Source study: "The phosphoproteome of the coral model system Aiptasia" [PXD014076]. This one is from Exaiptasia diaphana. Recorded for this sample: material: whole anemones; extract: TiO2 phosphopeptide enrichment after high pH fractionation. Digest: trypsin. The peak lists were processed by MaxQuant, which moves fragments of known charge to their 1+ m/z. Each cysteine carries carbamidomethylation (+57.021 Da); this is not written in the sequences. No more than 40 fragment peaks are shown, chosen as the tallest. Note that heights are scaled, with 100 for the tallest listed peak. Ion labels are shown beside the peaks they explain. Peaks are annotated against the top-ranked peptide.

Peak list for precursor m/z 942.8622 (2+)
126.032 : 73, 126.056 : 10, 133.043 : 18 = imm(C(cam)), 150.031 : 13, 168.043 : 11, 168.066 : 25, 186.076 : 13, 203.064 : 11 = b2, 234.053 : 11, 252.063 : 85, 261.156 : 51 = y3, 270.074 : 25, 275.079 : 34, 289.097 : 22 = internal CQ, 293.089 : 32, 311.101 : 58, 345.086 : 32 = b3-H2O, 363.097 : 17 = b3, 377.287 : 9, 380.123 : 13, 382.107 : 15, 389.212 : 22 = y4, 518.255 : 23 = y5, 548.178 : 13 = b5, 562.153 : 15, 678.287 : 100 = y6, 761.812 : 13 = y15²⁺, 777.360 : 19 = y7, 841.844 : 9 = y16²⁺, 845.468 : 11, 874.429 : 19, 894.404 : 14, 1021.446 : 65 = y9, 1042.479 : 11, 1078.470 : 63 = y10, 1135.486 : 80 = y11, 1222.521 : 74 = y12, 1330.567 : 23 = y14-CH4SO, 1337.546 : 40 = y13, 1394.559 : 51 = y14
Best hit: DSCQGDSGGPM(ox)VCEQGGK
P(correct): 99%
Could also be: -
Mods: oxidation on M11 | Chemical formula: C70H113N23O32S3 | Share of listed intensity explained: 60% | Cleavages seen: 13 of 17 | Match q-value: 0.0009 | Precursor neutral mass: 1883.710 Da